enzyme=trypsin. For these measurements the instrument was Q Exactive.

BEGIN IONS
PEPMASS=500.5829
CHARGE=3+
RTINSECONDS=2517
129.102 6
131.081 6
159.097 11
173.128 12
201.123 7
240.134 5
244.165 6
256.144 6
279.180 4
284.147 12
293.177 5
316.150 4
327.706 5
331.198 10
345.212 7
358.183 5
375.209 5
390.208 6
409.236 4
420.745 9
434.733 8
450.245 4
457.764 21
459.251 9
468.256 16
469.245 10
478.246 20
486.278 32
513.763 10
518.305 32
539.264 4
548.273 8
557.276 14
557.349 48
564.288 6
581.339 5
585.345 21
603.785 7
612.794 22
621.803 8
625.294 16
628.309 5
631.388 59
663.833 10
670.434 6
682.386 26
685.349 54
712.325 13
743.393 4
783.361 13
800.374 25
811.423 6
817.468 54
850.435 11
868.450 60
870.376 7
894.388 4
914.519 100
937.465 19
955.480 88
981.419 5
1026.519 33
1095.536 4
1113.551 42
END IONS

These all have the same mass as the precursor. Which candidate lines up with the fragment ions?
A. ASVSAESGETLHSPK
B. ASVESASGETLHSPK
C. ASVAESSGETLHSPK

Answer: B (ASVESASGETLHSPK). b and y ions matched: 11 for A, 15 for B and 11 for C.

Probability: 99%
Marked peaks:
244.17: y2
331.20: y3
468.26: y4
581.34: y5
682.39: y6
811.42: y7
868.45: y8
434.73: y8^2
955.48: y9
478.25: y9^2
1026.52: y10
513.76: y10^2
1113.55: y11
557.28: y11^2
621.80: y12^2
129.10: y1-H2O
450.25: y4-H2O
850.44: y8-H2O
937.47: y9-H2O
469.25: y9-H2O^2
1095.54: y11-H2O
548.27: y11-H2O^2
612.79: y12-H2O^2
240.13: b3-H2O
131.08: a2
316.15: SVE internal